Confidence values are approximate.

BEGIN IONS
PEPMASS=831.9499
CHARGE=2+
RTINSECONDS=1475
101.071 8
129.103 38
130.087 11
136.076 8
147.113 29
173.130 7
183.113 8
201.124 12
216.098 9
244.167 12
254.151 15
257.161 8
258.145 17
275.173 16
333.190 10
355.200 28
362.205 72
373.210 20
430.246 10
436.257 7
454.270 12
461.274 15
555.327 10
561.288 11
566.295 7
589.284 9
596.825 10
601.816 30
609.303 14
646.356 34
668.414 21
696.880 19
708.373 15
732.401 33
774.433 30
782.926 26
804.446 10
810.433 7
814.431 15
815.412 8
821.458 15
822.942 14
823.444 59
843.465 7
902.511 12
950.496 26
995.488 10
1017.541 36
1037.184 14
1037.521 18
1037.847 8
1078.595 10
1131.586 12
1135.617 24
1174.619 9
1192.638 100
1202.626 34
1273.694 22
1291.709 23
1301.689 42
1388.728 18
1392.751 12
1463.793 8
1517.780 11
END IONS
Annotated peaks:
  147.113 y1
  275.173 y2
  362.205 y3
  461.274 y4
  646.356 y6
  995.488 y9
  774.433 y14(2+)
  555.327 b5
  668.414 b6
  902.511 b8
  1017.541 b9
  1131.586 b10
  566.295 b10(2+)
  1202.626 b11
  601.816 b11(2+)
  1301.689 b12
  1388.728 b13
  129.103 y1-18
  130.087 y1-17
  257.161 y2-18
  258.145 y2-17
  1273.694 a12
  822.942 parent-18(2+)
  823.444 parent-17(2+)
  216.098 int SQ
  101.071 immonium Q
  136.076 immonium Y
First choice: DRVLALYADNAVSQK
Certainty: near certain
Modified residues: none; Molecular formula: C72H119N21O24; Backbone bonds with an ion: 10 of 14; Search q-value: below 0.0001; Protein match: Efflux transporter, RND family, MFP subunit (DVU_0060, Q72G03); Location: 128-142; Species: Nitratidesulfovibrio vulgaris; Precursor neutral mass: 1661.885 Da; Stretches of unproven order: R2-A5, Y7-A8

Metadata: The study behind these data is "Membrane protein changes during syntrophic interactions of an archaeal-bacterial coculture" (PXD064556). The study covers Nitratidesulfovibrio vulgaris str. Hildenborough and Methanococcus maripaludis S2. Sample conditions: material: whole cells; medium: CCMA medium, anaerobic, 37 °C; time: stationary phase. The sample was digested using trypsin. Spectra from Orbitrap Exploris 480, fragmentation method HCD.